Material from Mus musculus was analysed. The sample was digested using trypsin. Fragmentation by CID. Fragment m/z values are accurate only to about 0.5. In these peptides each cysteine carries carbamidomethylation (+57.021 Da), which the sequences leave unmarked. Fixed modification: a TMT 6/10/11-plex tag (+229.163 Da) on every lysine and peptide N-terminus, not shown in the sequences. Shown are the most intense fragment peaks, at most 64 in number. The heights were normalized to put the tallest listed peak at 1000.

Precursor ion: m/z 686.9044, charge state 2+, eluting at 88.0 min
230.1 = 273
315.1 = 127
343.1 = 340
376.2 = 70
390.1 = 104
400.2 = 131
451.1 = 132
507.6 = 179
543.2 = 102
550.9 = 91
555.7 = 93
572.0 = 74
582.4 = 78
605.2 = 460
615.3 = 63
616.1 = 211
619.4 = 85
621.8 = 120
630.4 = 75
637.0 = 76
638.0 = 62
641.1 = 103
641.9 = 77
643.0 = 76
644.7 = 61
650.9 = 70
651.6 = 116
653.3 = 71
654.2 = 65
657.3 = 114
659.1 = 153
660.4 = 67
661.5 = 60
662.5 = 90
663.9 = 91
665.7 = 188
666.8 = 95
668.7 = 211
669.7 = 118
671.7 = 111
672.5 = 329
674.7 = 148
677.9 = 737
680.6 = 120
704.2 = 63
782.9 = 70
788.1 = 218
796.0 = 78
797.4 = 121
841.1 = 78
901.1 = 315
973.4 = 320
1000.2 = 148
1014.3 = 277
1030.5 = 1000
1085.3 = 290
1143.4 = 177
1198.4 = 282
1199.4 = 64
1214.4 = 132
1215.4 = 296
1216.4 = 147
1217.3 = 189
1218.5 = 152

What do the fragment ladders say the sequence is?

Precursor at m/z 686.9044 and 2+, hence neutral mass 1371.794 Da.

The b series goes from the N-terminus, and its starting value is a proton (1.007):
b1 343.1: +342.1 = L/I with the terminal +229.16
b2 400.2: +57.1 = G
b4 657.3: +257.1 = a gap, perhaps A + W, or C(+57.02) + P, or E + Q, or R + T
b5 788.1: +130.8 = M
b6 901.1: +113.0 = L/I
b7 1014.3: +113.2 = L/I
b8 1085.3: +71.0 = A
b9 1198.4: +113.1 = L/I
(MH+ - H2O) less the final b ion: 156.4 = R

What the steps support is LG[257.1 Da]MLLALR; they leave the rest open. Any L could be I.

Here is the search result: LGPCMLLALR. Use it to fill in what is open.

PC[Carbamidomethyl] accounts for the 257.1 gap (calc. 257.083).
Its calculated mass is 1371.793 Da, and the precursor gives 1371.794.

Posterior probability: 99%
Assignments: {"y9": 1030.5, "precursor-H2O 2+": 677.9, "b1": 343.1, "y8": 973.4, "b6": 901.1, "b8": 1085.3, "b9": 1198.4, "b7": 1014.3, "b5": 788.1, "b2": 400.2, "a1": 315.1, "b4": 657.3, "b9 M+1": 1199.4}